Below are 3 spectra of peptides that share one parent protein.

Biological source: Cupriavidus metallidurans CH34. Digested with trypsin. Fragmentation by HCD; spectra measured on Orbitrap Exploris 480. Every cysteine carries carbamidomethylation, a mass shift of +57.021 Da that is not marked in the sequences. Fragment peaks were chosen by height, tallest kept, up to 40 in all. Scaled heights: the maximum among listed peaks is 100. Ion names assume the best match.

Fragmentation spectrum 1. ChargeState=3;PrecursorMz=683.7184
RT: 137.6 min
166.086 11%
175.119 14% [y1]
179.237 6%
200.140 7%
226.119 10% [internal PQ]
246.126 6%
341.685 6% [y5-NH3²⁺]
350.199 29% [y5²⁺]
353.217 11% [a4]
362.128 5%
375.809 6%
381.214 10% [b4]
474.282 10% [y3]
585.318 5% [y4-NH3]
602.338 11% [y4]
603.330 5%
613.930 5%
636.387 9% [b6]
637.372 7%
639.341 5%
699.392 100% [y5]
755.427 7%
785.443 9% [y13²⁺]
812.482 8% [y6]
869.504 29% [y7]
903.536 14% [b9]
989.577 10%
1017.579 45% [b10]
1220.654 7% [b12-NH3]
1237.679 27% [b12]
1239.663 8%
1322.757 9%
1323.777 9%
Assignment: [-17.0265]-QGVIVRPVANYGLPQWLR
Confidence: firm

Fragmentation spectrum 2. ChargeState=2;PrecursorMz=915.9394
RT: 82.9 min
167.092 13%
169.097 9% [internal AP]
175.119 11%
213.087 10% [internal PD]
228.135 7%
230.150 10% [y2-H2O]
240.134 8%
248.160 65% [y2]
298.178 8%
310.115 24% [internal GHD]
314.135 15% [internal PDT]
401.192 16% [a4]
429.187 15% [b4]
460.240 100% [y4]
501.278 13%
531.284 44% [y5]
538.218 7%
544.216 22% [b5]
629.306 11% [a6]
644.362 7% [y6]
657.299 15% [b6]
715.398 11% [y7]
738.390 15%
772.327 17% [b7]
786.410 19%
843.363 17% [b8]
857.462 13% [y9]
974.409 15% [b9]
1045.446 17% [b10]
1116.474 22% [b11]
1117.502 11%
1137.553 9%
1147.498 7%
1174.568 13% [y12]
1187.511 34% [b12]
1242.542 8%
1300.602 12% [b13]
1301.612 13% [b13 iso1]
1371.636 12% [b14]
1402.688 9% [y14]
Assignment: AYGHDLDAMAAAIAPDTK
Confidence: firm

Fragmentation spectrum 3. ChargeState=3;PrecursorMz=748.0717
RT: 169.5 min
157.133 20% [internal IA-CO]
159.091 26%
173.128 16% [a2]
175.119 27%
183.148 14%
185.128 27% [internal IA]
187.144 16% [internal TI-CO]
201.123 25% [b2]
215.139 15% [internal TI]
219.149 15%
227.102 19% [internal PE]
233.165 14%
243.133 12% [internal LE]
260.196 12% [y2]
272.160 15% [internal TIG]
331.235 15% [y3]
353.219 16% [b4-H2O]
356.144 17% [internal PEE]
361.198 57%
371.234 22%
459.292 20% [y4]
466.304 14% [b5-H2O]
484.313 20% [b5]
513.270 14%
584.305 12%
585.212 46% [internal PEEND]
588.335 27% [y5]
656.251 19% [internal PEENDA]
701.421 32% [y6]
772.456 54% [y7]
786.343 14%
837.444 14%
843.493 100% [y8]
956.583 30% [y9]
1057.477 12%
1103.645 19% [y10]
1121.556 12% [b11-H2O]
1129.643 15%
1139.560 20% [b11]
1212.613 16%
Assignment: VTIGLPEENDAFIAALEQALK
Confidence: firm

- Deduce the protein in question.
  Histidinol-phosphate aminotransferase (hisC, Q1LQH3).

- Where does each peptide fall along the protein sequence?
  AYGHDLDAMAAAIAPDTK (147-164), QGVIVRPVANYGLPQWLR (336-353), VTIGLPEENDAFIAALEQALK (354-374).

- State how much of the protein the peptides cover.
  15% of the sequence (57 out of 374 residues).